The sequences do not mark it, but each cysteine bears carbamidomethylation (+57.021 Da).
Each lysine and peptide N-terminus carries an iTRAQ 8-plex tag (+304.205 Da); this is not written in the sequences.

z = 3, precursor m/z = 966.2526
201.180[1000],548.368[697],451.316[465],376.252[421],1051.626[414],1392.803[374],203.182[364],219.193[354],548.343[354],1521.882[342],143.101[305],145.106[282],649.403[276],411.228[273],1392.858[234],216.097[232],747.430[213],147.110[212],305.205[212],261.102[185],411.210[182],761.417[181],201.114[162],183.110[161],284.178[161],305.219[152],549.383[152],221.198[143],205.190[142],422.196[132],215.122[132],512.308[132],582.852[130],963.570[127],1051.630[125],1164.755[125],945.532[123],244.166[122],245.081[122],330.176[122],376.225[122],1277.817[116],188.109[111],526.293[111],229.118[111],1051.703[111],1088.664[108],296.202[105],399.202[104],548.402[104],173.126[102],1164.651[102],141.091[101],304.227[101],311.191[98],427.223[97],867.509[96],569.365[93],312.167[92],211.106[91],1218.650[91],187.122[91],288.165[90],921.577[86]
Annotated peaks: 451.316 -> y1; 548.368 -> y2; 649.403 -> y3; 963.570 -> y6; 376.252 -> b1; 1051.630 -> b4; 582.852 -> b5++; 1277.817 -> b6; 1392.858 -> b7; 1521.882 -> b8; 867.509 -> b10++
Best hit: AKNEILDEVISLSQVTPK (high)
Molecular formula: C108[13C]21H222N31[15N]3O39; Calculated monoisotopic mass: 2895.7049 Da; Precursor mass error: +10.7 ppm; Matched intensity: 24%; Cleavages seen: 11 of 17; Source protein: Dynamin-like GTPase OPA1, mitochondrial (Opa1, Q2TA68); Residues: 597-614; Protein's organism: Rattus norvegicus; Neutral mass: 2895.736 Da; Stretches of unproven order: K2-E4, V9-I10, S11-L12, S13-V15

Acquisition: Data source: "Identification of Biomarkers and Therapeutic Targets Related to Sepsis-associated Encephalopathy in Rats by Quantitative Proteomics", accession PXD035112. The sample derives from Rattus norvegicus. Conditions of this sample: strain: Sprague-Dawley; material: whole brain tissue; time: 24 h after surgery; mixed groups: cecal ligation and puncture sepsis and sham surgery. The protease here was trypsin. Spectra were acquired on TripleTOF 5600.